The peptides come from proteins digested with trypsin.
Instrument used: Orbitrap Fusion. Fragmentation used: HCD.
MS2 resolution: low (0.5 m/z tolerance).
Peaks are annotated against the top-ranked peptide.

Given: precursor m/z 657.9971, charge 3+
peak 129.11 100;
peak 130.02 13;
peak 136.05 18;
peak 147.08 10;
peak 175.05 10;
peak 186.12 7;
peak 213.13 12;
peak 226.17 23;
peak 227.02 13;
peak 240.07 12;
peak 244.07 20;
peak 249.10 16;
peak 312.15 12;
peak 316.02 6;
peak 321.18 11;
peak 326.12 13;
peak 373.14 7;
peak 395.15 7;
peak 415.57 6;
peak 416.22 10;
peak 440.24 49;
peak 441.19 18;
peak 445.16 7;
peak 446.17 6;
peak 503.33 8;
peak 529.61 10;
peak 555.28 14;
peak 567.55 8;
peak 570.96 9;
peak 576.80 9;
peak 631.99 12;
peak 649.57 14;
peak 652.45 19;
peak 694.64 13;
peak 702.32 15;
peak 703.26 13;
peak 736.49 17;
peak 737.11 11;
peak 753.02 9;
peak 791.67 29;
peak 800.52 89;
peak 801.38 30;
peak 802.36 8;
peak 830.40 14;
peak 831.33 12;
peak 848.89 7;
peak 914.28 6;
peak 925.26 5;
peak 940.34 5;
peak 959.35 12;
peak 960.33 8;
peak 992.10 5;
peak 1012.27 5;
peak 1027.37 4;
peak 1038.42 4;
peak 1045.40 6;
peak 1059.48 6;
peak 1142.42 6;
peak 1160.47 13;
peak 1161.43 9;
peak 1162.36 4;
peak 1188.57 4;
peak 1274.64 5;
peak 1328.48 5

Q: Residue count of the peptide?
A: Residue count: 16.

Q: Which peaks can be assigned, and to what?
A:
129.11  y1-H2O
800.52  y13++
440.24  y3
441.19  y3 isotope
702.32  y5
830.40  y6
555.28  y4
694.64  y11++
959.35  y7
147.08  y1
529.61  y8++
576.80  y14+++
960.33  y7 isotope
373.14  b3
914.28  b8
1142.42  b10
1274.64  y10

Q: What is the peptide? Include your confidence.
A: (+42.01)-SDKPDLSEVEKFDHRK (prob. 99%)

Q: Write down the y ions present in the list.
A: y1, y3, y4, y5, y6, y7, y8, y10, y11, y13 and y14.

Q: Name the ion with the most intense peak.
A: Identity of m/z 129.11: y1-H2O - the last residue (K), charge 1+ after loss of water.